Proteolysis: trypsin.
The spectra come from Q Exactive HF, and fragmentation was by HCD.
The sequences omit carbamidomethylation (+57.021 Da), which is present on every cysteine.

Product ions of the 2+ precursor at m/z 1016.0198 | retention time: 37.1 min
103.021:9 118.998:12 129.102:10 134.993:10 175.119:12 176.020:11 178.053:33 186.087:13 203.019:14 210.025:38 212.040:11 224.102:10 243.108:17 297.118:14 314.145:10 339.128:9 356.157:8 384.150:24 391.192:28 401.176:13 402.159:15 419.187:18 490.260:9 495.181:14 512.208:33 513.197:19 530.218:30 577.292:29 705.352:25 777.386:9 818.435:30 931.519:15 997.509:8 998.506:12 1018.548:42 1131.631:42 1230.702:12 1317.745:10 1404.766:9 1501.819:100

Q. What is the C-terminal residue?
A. Residue: arginine (R).

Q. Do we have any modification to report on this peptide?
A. No reportable modification.

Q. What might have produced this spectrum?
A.
1. ESANQPSSVLSLLQSVSER | 0.99

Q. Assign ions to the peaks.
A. 175.12 = y1+ | 186.09 = AN internal | 243.11 = NQ internal | 314.15 = ANQ internal | 384.15 = b4-H2O+ | 391.19 = y3+ | 401.18 = SANQ internal | 402.16 = b4+ | 490.26 = y4+ | 512.21 = b5-H2O+ | 513.20 = b5-NH3+ | 530.22 = b5+ | 577.29 = y5+ | 705.35 = y6+ | 818.44 = y7+ | 931.52 = y8+ | 1018.55 = y9+ | 1131.63 = y10+ | 1230.70 = y11+ | 1317.75 = y12+ | 1404.77 = y13+ | 1501.82 = y14+

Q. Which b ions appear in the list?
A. b4 and b5.

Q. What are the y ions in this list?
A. y1, y3, y4, y5, y6, y7, y8, y9, y10, y11, y12, y13 and y14.

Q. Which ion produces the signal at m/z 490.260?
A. At m/z 490.260: y4+, corresponding to the last 4 residues (VSER), charge 1+.

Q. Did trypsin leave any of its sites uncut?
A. None present.